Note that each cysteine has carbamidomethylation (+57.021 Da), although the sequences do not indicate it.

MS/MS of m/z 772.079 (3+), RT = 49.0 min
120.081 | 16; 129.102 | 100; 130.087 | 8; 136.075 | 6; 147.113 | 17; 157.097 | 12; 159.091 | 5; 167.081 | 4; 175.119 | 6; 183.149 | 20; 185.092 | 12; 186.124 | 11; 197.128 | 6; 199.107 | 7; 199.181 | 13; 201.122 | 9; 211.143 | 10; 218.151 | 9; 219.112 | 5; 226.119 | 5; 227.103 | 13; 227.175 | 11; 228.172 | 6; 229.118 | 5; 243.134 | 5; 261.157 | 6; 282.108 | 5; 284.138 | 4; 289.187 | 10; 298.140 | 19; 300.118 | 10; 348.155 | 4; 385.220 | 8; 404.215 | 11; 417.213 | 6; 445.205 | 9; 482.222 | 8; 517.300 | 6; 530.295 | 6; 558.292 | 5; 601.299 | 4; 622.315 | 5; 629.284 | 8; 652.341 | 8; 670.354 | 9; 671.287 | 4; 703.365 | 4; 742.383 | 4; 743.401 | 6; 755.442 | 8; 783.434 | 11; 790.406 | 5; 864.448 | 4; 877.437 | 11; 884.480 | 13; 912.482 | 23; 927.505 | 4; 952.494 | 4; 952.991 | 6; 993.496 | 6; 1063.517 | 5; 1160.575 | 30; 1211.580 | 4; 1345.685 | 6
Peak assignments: 120.081 F immonium, 129.102 y(1)-H2O, 130.087 y(1)-NH3, 147.113 y(1), 159.091 W immonium, 201.122 y(2)-NH3, 211.143 b(2)-NH3, 218.151 y(2), 228.172 b(2), 289.187 y(3), 298.140 int(PEA), 348.155 int(EAF), 404.215 y(4), 445.205 int(PEAF), 482.222 int(PSPEA), 517.300 y(5), 558.292 int(PEAFL), 703.365 y(6), 790.406 y(7), 877.437 y(8), 1063.517 y(9), 1160.575 y(10), 1345.685 y(12)
Sequences that fit:
  KVPSPEAFLGKPWSSWIDAAK (99%)
Modified residues: none | Elemental formula: C110H164N26O29 | Intensity explained: 50%

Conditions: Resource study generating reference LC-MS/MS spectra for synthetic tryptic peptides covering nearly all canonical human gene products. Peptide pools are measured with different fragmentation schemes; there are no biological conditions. Experimental condition: run type: standard. The experiment used HCD for fragmentation. Material: synthetic peptides.